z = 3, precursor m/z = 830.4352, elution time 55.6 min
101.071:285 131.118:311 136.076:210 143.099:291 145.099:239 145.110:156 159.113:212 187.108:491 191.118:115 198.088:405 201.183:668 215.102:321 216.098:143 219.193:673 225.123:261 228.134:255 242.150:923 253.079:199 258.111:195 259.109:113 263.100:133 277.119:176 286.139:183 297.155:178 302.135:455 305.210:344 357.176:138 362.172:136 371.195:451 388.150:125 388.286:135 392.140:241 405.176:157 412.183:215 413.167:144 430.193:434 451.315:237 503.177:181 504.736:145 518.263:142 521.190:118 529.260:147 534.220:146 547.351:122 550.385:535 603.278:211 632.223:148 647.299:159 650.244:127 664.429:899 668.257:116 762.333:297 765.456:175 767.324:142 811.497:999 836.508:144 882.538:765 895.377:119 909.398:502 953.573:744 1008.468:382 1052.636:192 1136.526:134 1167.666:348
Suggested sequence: IQEFEDFVQSVDVAAFNK(+304.21)V (very strong, 99%)
Modified residues: an iTRAQ 8-plex tag on K18
Elemental formula: C107[13C]7H173N26[15N]O35
Theoretical neutral mass: 2488.2793 Da
Intensity explained: 70%
Backbone bonds with an ion: 15 of 18
From protein: Elongation factor 1-beta (C7M84_016369, A0A3R7Q0U5)
Organism: Penaeus vannamei
Residues the ladder does not order: I1-Q2, S10-V11, K18-V19
Ion assignments: 550.385 = y2+, 664.429 = y3+, 811.497 = y4+, 882.538 = y5+, 953.573 = y6+, 1052.636 = y7+, 1167.666 = y8+, 242.150 = b2+, 371.195 = b3+, 518.263 = b4+, 647.299 = b5+, 762.333 = b6+, 909.398 = b7+, 1008.468 = b8+, 1136.526 = b9+, 225.123 = b2-NH3+, 159.113 = internal SV-CO, 187.108 = internal SV, 198.088 = internal QS-H2O, 215.102 = internal VD, 216.098 = internal QS, 228.134 = internal VQ, 258.111 = internal QE, 259.109 = internal EF-H2O, 263.100 = internal DF, 277.119 = internal EF, 286.139 = internal DVA, 302.135 = internal SVD, 357.176 = internal DVAA, 362.172 = internal DFV, 405.176 = internal QEF, 430.193 = internal QSVD, 521.190 = internal EFED, 534.220 = internal QEFE, 547.351 = internal NK(+304.21), 765.456 = internal AFNK(+304.21), 101.071 = imm. Q, 305.210 = intact tag

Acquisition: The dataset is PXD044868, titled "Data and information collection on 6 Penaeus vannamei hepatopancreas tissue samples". The sample derives from Penaeus vannamei. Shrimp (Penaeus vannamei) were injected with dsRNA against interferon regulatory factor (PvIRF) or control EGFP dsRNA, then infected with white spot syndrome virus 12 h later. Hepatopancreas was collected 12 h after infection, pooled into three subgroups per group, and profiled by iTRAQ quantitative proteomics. The sample: material: hepatopancreas; treatment: white spot syndrome virus infection; time: 12 h post infection. Proteolysis was carried out with trypsin. Spectra from Q Exactive HF.